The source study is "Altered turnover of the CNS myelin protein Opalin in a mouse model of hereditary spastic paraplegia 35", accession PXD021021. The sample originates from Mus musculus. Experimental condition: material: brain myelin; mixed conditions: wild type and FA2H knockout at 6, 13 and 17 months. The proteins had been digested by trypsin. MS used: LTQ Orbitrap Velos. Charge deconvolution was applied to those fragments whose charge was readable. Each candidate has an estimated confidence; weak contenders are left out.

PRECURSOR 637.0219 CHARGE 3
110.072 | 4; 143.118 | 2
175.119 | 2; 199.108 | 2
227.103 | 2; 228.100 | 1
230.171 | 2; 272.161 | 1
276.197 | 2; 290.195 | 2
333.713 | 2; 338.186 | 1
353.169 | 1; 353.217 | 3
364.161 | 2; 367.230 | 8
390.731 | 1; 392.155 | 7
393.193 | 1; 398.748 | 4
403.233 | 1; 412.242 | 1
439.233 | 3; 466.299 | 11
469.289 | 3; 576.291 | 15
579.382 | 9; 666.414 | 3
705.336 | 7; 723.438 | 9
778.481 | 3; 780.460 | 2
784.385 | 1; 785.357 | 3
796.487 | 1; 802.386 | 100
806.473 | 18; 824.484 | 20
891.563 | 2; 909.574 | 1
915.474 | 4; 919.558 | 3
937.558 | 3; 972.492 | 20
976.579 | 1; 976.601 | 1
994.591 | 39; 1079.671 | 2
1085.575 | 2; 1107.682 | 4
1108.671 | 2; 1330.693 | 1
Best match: [+229.1629]-HVLSGTLGIPEHTYR
Probability: 99%
Chemical formula: C83[13C]4H138N23[15N]O24
Theoretical neutral mass: 1908.0420 Da
Precursor mass error: +1.0 ppm
Explained intensity: 89%
Bonds covered: 14 of 14
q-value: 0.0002
Protein: Thy-1 membrane glycoprotein (Thy1, P01831)
Residues: 62-76
Neutral mass: 1908.044 Da
Assigned peaks: 175.119: y1, 338.186: y2, 439.233: y3, 576.291: y4, 705.336: y5, 353.169: y5 2+, 802.386: y6, 915.474: y7, 972.492: y8, 1085.575: y9, 367.230: b1, 466.299: b2, 579.382: b3, 290.195: b3 2+, 666.414: b4, 333.713: b4 2+, 723.438: b5, 824.484: b6, 469.289: b7 2+, 994.591: b8, 1107.682: b9, 785.357: y6-NH3, 353.217: b5-H2O 2+, 806.473: b6-H2O, 919.558: b7-H2O, 976.579: b8-H2O, 796.487: a6, 199.108: int PE-CO, 227.103: int PE, 272.161: int GTL, 364.161: int PEH, 110.072: immonium H, 230.171: cleaved tag